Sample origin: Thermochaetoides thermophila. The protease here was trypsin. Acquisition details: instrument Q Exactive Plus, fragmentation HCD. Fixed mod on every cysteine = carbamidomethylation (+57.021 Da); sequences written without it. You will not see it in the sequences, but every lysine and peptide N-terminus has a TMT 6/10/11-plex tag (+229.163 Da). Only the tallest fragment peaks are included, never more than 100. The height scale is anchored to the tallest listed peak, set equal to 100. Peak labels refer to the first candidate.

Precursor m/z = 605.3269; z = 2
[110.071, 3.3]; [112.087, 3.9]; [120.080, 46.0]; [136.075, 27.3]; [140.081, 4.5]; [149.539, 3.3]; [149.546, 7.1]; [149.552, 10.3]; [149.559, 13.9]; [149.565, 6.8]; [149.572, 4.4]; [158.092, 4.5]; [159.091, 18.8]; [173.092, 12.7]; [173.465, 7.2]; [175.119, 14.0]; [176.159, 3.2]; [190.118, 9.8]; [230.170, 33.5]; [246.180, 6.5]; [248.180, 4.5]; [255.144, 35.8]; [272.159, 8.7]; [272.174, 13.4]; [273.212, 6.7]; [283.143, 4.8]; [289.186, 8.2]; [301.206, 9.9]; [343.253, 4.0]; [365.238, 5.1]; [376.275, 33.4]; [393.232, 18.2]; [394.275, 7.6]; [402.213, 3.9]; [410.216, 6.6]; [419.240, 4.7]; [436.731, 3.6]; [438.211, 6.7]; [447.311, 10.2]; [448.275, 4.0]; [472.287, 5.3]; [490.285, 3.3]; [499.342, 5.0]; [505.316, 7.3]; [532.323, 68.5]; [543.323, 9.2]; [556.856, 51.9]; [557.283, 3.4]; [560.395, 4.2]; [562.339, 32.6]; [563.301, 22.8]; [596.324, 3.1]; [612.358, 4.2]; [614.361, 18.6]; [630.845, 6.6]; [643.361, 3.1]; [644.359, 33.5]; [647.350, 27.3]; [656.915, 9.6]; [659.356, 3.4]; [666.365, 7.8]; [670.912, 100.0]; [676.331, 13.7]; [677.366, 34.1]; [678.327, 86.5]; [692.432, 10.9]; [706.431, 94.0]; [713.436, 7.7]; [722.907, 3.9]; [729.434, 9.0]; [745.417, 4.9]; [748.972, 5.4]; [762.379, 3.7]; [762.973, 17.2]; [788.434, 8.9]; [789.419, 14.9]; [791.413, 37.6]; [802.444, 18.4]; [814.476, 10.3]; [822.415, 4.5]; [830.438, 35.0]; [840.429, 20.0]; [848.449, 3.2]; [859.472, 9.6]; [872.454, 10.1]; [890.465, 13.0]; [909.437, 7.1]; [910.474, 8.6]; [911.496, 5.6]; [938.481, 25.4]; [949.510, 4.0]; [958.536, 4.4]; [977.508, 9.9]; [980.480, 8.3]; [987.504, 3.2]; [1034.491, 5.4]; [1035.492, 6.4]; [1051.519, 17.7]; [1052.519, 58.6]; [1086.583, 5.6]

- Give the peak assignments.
  175.119 (y1), 272.174 (y2), 419.240 (y3), 532.323 (y4), 647.350 (y5), 762.379 (y6), 909.437 (y7), 301.206 (b1), 448.275 (b2), 563.301 (b3), 678.327 (b4), 791.413 (b5), 938.481 (b6), 158.092 (y1-17), 255.144 (y2-17), 402.213 (y3-17), 273.212 (a1), 596.324 (precursor-18^2+), 112.087 (imm(R-17)), 120.080 (imm(F)), 230.170 (tag ion)

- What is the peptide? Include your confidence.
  {"AFDDLFPR": "99%"}

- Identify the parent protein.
  Uncharacterized protein (CTHT_0070440, G0SHL3, Chaetomium thermophilum), residues 329 to 336.